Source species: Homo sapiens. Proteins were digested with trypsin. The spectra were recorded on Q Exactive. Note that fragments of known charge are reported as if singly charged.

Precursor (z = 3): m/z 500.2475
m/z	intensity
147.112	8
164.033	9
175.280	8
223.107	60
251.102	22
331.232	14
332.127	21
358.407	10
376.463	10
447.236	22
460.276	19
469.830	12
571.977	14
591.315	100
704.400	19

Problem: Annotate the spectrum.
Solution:
147.112 y1
223.107 a2
251.102 b2
331.232 y3
332.127 internal MEA
460.276 y4
591.315 y5
704.400 y6

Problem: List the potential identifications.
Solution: SYLNMDAIMEAIK
Conf.: almost certain, 99%

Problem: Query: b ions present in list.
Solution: b2.

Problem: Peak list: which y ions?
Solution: y1, y3, y4, y5 and y6.

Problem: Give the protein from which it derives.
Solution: Propionyl-CoA carboxylase alpha chain, mitochondrial (PCCA, P05165), residues 120 to 132.

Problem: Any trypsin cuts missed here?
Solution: It has none.